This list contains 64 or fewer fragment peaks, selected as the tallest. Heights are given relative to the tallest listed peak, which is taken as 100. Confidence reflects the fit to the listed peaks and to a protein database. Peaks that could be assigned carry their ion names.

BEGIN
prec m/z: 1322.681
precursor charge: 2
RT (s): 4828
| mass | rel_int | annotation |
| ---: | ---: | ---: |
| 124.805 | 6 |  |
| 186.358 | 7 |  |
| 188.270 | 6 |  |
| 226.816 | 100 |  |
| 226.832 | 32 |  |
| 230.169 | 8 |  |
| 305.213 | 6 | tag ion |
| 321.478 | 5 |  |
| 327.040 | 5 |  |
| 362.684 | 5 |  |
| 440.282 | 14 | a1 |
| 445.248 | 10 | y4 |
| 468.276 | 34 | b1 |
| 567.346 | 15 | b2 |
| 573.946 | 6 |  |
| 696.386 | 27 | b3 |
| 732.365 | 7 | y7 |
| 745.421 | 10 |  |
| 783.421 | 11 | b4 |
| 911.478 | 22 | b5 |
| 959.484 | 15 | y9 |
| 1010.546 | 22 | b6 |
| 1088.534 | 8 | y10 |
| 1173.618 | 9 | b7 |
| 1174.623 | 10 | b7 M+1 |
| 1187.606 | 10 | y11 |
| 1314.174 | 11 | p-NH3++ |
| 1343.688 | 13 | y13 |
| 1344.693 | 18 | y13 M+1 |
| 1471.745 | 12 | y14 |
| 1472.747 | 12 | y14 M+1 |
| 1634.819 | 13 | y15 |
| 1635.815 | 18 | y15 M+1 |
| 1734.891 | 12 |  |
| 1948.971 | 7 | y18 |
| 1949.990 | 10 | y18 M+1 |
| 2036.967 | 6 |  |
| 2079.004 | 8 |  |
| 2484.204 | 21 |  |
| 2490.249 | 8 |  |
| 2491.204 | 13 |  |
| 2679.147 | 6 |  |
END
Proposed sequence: [TMTpro]-YVESQVYQGVVENLASEQAAR - secure, 99%
Calculated mass: 2643.3465 Da
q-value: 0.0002
Observed mass: 2643.347 Da

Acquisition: Proteolytic enzyme: trypsin. The mass spectrometer used for acquisition was Orbitrap Fusion Lumos.